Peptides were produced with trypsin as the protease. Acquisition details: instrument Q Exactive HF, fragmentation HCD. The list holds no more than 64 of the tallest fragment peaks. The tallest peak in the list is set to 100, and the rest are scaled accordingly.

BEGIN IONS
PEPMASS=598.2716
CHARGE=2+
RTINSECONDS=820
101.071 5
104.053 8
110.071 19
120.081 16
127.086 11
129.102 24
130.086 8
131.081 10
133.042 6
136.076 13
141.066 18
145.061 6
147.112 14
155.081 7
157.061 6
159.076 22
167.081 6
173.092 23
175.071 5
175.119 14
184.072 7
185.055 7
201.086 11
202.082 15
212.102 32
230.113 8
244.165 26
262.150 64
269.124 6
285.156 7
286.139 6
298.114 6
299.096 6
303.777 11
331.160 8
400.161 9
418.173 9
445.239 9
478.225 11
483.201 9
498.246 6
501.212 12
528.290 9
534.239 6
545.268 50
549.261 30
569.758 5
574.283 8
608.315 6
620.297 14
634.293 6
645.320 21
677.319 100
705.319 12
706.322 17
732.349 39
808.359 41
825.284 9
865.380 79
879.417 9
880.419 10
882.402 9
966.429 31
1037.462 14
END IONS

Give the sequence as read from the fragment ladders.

Neutral precursor mass: 1194.529 Da, from m/z 598.2716 at charge 2+.

y series, read from the C-terminus, beginning at water plus a proton (19.018):
y1 175.119: +156.101 = R
y2 262.150: +87.031 = S
y4 478.225: +216.075 = a gap consistent with D + T, or E + S
y5 549.261: +71.036 = A
y6 620.297: +71.036 = A
y7 677.319: +57.022 = G
y8 808.359: +131.040 = M
y9 865.380: +57.021 = G
y10 966.429: +101.049 = T
y11 1037.462: +71.033 = A
From the last y ion to the intact peptide (MH+): 158.07 = a gap consistent with A + S, or G + T

b series | from N-terminus | start H+ (1.007):
b2 159.076: +158.069 = a gap consistent with A + S, or G + T
b3 230.113: +71.037 = A
b4 331.160: +101.047 = T

So far the sequence reads <gap 158.069>ATGMGAA<gap 216.075>SR, with masses in place of the unread parts.

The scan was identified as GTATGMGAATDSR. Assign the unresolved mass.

Gap 158.069 -> GT (158.069)
Gap 216.075 -> TD (216.075)
Whole peptide: calculated 1194.530 Da, measured 1194.529.

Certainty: secure, 99%
Marked peaks: 175.119 [y1], 262.150 [y2], 478.225 [y4], 549.261 [y5], 620.297 [y6], 677.319 [y7], 808.359 [y8], 865.380 [y9], 966.429 [y10], 1037.462 [y11], 569.758 [y12²⁺], 159.076 [b2], 230.113 [b3], 331.160 [b4], 141.066 [b2-H2O], 212.102 [b3-H2O], 501.212 [b6-H2O], 131.081 [a2], 155.081 [internal-TA-H2O], 173.092 [internal-TA], 104.053 [imm(M)]